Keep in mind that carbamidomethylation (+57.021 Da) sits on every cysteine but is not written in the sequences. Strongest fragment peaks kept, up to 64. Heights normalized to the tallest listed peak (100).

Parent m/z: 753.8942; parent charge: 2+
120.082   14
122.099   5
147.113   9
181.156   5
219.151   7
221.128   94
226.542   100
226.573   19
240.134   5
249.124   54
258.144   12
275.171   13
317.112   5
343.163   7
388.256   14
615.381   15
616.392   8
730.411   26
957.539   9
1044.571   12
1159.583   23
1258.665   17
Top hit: TFVDSNIDGGIIQK
ID confidence: secure, 99%
Molecular formula: C66H107N17O23; Mass error: +0.8 ppm; Share of listed intensity explained: 64%; Bond coverage: 8 of 13; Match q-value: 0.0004; Source protein: Phosphotransferase (FOMPIDRAFT_1023050, S8EAM8)
Peak identities: 120.082 immonium F | 147.113 y1 | 221.128 a2 | 249.124 b2 | 258.144 y2-NH3 | 275.171 y2 | 317.112 DSN internal | 343.163 NID internal | 388.256 y3 | 615.381 y6 | 730.411 y7 | 957.539 y9 | 1044.571 y10 | 1258.665 y12

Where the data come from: Organism(s): Fomitopsis pinicola. The proteins had been digested by trypsin. Data acquired on Orbitrap Exploris 480.